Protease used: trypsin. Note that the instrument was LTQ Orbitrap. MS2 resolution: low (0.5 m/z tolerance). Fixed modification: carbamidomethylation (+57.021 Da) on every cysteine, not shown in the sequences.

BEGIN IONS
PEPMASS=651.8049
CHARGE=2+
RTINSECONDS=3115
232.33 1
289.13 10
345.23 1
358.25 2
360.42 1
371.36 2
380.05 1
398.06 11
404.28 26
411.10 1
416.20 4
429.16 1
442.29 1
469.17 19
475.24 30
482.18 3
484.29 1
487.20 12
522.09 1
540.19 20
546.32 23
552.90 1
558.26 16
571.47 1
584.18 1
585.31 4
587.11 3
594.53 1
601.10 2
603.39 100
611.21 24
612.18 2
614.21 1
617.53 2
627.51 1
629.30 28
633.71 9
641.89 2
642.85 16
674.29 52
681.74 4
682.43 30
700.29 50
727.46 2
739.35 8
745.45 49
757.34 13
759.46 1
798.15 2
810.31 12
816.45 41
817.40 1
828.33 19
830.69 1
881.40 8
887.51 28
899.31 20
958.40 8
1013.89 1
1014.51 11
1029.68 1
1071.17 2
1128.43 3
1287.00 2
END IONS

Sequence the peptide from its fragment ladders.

Precursor m/z 651.8049 at 2+ works out to 1301.595 Da neutral mass.

In the y series, reading runs from the C-terminus and begins at water plus a proton (19.018):
y ion 289.13: +270.11 = a gap consistent with N + R
y ion 404.28: +115.15 = D
y ion 475.24: +70.96 = A
y ion 546.32: +71.08 = A
y ion 603.39: +57.07 = G
y ion 674.29: +70.90 = A
y ion 745.45: +71.16 = A
y ion 816.45: +71.00 = A
y ion 887.51: +71.06 = A
y ion 958.40: +70.89 = A
Last y ion to whole peptide (MH+): 344.20 = a stretch that the mass alone does not identify

The b ladder begins at 1.007 (a proton) and is read from the N-terminus:
b ion 416.20: +415.19 = a stretch that the mass alone does not identify
b ion 487.20: +71.00 = A
b ion 558.26: +71.06 = A
b ion 629.30: +71.04 = A
b ion 700.29: +70.99 = A
b ion 757.34: +57.05 = G
b ion 828.33: +70.99 = A
b ion 899.31: +70.98 = A
b ion 1014.51: +115.20 = D
b ion 1128.43: +113.92 = a gap consistent with N, or G + G
Delta (MH+ - H2O - last b): 156.16 = R

Sequence with mass gaps: [344.20]AAAAAGAAD[113.92]R.

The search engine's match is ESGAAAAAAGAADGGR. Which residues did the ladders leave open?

ESGA weighs 344.133, for the gap of 344.20.
GG weighs 114.043, for the gap of 113.92.
The whole peptide comes to 1301.596 Da, against 1301.595 measured.

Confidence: very high, 99%
Peak assignments:
289.13: y3+ +GGR
404.28: y4+ +D
475.24: y5+ +A
546.32: y6+ +A
603.39: y7+ +G
674.29: y8+ +A
745.45: y9+ +A
816.45: y10+ +A
887.51: y11+ +A
958.40: y12+ +A
587.11: y15++ +SGA
416.20: b5+
487.20: b6+ +A
558.26: b7+ +A
629.30: b8+ +A
700.29: b9+ +A
757.34: b10+ +G
828.33: b11+ +A
899.31: b12+ +A
1014.51: b13+ +D
1128.43: b15+ +GG
585.31: y7-H2O+
398.06: b5-H2O+
469.17: b6-H2O+
540.19: b7-H2O+
611.21: b8-H2O+
682.43: b9-H2O+
739.35: b10-H2O+
810.31: b11-H2O+
881.40: b12-H2O+
642.85: precursor-H2O++
612.18: b8-H2O+ iso1
817.40: y10+ iso1